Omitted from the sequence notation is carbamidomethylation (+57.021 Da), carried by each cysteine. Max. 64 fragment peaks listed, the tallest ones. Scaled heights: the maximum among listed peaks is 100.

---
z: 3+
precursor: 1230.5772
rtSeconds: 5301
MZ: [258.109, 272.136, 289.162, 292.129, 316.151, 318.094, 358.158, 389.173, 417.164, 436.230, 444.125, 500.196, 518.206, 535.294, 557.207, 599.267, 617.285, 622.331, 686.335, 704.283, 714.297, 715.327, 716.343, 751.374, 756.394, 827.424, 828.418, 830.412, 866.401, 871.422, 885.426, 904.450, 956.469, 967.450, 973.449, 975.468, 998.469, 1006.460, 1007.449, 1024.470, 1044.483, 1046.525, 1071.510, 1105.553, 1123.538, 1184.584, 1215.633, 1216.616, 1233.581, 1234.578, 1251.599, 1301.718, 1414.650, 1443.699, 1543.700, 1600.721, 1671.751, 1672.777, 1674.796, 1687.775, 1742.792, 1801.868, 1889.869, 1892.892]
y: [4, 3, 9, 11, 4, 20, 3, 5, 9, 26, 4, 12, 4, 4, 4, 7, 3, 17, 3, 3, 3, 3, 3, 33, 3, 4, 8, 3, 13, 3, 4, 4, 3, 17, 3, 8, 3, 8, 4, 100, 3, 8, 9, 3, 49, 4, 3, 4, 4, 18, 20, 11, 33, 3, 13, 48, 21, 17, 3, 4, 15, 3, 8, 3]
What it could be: {"SDDVTVDAGLAAKEADELFAAGEYQVGTDESVFNR": 0.99}
PTMs: none; Elemental formula: C158H241N41O61; Calculated monoisotopic mass: 3688.7017 Da; Matched intensity: 80%; Protein's organism: Dreissena polymorpha; Residues the ladder does not order: S1-D3, D7-L10, A12-A15, D16-E17, N34-R35
Peak assignments:
258.11 → int AGE
272.14 → y(2)-NH3+
289.16 → y(2)+
292.13 → int YQ
316.15 → int DVT
318.09 → b(3)+
358.16 → int DEL
417.16 → b(4)+
436.23 → y(3)+
500.20 → b(5)-H2O+
518.21 → b(5)+
535.29 → y(4)+
599.27 → b(6)-H2O+
617.29 → b(6)+
622.33 → y(5)+
714.30 → b(7)-H2O+
751.37 → y(6)+
866.40 → y(7)+
967.45 → y(8)+
973.45 → b(10)+
1006.46 → y(9)-H2O+
1007.45 → y(9)-NH3+
1024.47 → y(9)+
1044.48 → b(11)+
1123.54 → y(10)+
1233.58 → y(11)-H2O+
1234.58 → y(11)-NH3+
1251.60 → y(11)+
1414.65 → y(12)+
1443.70 → b(15)+
1543.70 → y(13)+
1600.72 → y(14)+
1671.75 → y(15)+
1687.78 → b(17)+
1742.79 → y(16)+
1889.87 → y(17)+

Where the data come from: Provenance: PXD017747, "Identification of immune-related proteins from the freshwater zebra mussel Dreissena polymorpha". Source species: Dreissena polymorpha. The protein sample was treated with trypsin for digestion. What were the spectra measured on? Q Exactive HF.